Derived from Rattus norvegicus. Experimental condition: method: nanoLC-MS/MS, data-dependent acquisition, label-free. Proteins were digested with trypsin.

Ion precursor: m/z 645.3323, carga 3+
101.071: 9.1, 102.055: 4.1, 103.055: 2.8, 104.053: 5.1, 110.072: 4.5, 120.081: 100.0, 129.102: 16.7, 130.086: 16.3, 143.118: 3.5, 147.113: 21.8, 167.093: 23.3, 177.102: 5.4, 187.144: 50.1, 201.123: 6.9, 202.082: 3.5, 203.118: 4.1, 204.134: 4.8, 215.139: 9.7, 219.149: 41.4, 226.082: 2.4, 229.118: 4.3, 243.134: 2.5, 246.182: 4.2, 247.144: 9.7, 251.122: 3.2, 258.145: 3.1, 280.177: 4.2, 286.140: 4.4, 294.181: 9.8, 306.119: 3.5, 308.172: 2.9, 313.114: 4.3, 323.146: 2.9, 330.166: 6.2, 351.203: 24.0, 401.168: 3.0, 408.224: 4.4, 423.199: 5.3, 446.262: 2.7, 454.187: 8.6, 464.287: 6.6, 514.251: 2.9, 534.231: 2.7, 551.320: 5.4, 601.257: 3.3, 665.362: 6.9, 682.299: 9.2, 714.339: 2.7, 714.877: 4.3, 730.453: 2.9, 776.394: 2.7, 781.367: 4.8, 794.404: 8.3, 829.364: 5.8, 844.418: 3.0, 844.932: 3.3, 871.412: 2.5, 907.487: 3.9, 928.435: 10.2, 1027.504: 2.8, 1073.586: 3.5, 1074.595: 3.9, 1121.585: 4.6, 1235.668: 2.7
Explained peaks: 147.113 y1, 294.181 y2, 351.203 y3, 464.287 y4, 551.320 y5, 665.362 y6, 794.404 y7, 907.487 y8, 1121.585 y10, 714.877 y12²⁺, 247.144 b2, 928.435 b7, 1027.504 b8, 514.251 b8²⁺, 129.102 y1-H2O, 130.086 y1-NH3, 776.394 y7-H2O, 219.149 a2, 201.123 internal-SL, 202.082 internal-NS, 215.139 internal-LE-CO, 229.118 internal-ID, 243.134 internal-LE, 258.145 internal-SLG, 280.177 internal-H[+57.0215]I-CO, 308.172 internal-H[+57.0215]I, 323.146 internal-QH[+57.0215], 423.199 internal-H[+57.0215]ID, 454.187 internal-MQH[+57.0215], 601.257 internal-FMQH[+57.0215], 101.071 Q immonium, 102.055 E immonium, 104.053 M immonium, 110.072 H immonium, 120.081 F immonium
Suggested sequence: VFMQH[+57.0215]IDVLENSLGFK
Match probability: 0.70